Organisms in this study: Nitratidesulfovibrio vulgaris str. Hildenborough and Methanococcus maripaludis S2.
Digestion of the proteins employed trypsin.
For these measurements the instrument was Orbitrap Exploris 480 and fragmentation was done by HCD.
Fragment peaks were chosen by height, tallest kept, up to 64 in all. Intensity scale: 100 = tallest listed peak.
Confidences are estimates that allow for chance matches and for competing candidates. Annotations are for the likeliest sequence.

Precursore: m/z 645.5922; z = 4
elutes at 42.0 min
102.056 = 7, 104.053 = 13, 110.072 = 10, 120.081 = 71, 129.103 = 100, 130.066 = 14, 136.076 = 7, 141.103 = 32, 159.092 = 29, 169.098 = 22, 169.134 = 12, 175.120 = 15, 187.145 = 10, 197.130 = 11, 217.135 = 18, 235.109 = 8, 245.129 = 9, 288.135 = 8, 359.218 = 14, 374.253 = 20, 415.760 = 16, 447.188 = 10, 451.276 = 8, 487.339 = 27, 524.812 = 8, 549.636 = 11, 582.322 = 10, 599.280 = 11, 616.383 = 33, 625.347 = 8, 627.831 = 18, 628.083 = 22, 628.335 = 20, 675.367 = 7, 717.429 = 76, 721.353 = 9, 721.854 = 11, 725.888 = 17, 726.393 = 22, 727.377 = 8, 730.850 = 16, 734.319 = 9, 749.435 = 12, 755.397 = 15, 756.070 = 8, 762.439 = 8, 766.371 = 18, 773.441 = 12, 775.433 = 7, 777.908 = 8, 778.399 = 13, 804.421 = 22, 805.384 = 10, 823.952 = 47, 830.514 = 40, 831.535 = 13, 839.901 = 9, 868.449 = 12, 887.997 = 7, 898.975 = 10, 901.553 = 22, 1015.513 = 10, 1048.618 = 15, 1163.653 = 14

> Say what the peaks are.
717.429 is y6, 120.081 is imm(F), 823.952 is y14²⁺, 830.514 is y7, 616.383 is y5, 141.103 is a2, 159.092 is imm(W), 487.339 is y4, 901.553 is y8, 169.098 is b2, 628.083 is y21⁴⁺ 13C, 804.421 is y20³⁺, 726.393 is y18³⁺, 374.253 is y3, 628.335 is y21⁴⁺ 13C2, 627.831 is y21⁴⁺, 217.135 is internal PF-CO, 766.371 is b13²⁺, 725.888 is y12²⁺, 415.760 is y7²⁺, 755.397 is y19³⁺, 175.120 is y1, 1048.618 is y9, 359.218 is y6²⁺, 1163.653 is y10, 169.134 is internal PV-CO, 197.130 is internal PV, 549.636 is y14³⁺, 582.322 is y10²⁺, 447.188 is internal PFSD, 245.129 is internal PF, 734.319 is internal PFSDTW, 839.901 is b14²⁺, 524.812 is y9²⁺, 451.276 is y8²⁺, 288.135 is internal TW, 235.109 is internal FS, 775.433 is y13²⁺, 675.367 is y11²⁺, 102.056 is imm(E), 887.997 is y15²⁺

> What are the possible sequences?
APFSDTWKPVTWDFALTEIAKR
P(correct): 0.99
Runners-up: none